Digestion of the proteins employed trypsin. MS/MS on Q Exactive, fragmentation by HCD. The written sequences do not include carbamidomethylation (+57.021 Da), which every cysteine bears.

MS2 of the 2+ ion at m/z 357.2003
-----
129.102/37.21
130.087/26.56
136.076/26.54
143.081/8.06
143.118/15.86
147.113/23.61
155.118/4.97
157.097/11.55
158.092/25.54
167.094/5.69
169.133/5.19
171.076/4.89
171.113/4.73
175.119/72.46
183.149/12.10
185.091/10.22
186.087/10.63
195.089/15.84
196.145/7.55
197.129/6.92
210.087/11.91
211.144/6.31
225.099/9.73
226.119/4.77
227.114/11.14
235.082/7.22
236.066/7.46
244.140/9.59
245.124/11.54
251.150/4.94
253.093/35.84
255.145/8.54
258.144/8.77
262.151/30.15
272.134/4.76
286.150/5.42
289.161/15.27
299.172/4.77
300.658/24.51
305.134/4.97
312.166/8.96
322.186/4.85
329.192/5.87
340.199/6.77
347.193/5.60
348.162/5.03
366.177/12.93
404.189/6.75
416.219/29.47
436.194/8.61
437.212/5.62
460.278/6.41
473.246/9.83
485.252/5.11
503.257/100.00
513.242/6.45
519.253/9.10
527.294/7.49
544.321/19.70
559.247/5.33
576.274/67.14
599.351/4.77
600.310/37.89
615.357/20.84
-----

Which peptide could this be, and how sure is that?
LPSSGPR (95%)

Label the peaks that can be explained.
158.092,y1-NH3
175.119,y1
183.149,a2
211.144,b2
255.145,y2-NH3
300.658,y6^2
312.166,y3-NH3
329.192,y3
503.257,y5
600.310,y6

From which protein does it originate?
Smoothelin (Smtn, Q921U8), residues 136 to 142.

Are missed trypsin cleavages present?
No, none.

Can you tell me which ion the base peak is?
m/z 503.257 = y5; the last 5 residues (SSGPR), charge 1+.

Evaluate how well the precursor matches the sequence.
From the calculated m/z, 357.2007, an error of -1.0 ppm follows.